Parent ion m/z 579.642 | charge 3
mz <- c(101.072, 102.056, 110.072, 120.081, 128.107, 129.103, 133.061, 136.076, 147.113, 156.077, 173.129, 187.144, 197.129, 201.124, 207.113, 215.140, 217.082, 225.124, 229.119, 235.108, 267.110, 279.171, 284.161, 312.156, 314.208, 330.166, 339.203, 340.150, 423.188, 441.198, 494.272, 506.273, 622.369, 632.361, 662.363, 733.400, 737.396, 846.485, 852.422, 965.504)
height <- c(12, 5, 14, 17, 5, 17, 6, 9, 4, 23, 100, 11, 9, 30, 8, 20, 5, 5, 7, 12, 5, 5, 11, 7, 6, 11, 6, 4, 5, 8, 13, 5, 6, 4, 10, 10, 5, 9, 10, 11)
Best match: TVELDTLLDDKPIQH
Estimated confidence: 0.99
Modified residues: none
Chemical formula: C76H125N19O27
Cleavages seen: 8 of 14
Precursor neutral mass: 1735.904 Da
Cleavage: one end was not made by the enzyme
Residues whose order the peaks leave open: T1-V2, L4-L7, P12-Q14
Interpreted peaks: y1 at 156.08, y4 at 494.27, y5 at 622.37, y6 at 737.40, y7 at 852.42, y8 at 965.50, b2 at 201.12, b3 at 330.17, y2-NH3 at 267.11, b3-H2O at 312.16, a2 at 173.13, int. TL-CO at 187.14, int. TL-H2O at 197.13, int. TL at 215.14, int. DT at 217.08, int. VE at 229.12, int. PIQ at 339.20, imm(Q) at 101.07, imm(E) at 102.06, imm(H) at 110.07

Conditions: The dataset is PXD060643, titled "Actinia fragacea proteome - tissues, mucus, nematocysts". The sample derives from Actinia fragacea. Conditions of this sample: extract: SDT buffer protein extract, trypsin digest. The proteins underwent trypsin digestion. Which instrument and fragmentation? Q Exactive HF and HCD.